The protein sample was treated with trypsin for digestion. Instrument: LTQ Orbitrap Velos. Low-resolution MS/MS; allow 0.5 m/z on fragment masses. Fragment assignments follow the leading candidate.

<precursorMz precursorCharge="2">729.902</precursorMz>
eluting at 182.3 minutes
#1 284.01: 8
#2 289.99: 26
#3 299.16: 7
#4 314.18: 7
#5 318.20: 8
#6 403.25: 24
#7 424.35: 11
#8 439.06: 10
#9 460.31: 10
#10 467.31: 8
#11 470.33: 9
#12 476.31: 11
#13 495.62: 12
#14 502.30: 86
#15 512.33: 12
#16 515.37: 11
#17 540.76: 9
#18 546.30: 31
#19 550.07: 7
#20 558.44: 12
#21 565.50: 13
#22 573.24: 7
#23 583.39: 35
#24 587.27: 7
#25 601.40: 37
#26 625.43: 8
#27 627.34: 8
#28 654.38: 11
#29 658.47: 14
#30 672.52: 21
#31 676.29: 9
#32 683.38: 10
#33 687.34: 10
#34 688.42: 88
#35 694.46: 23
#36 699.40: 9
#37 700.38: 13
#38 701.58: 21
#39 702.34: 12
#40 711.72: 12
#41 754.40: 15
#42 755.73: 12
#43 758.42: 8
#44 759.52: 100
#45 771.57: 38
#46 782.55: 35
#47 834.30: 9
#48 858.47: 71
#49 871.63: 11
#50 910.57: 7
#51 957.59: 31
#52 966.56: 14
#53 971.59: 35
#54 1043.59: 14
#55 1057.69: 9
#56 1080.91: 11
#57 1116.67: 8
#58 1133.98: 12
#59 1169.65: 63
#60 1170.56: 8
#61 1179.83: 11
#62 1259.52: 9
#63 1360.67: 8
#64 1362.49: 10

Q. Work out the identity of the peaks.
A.
403.25: y3
460.31: a5
470.33: b5-H2O
502.30: y4
573.24: a6
583.39: b6-H2O
601.40: b6
688.42: y5
700.38: b7
759.52: y6
771.57: b8
858.47: y7
957.59: b9
971.59: y8
1169.65: b11
1170.56: b11 13C

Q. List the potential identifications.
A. VSTEALVAWVLDR (confidence 0.99)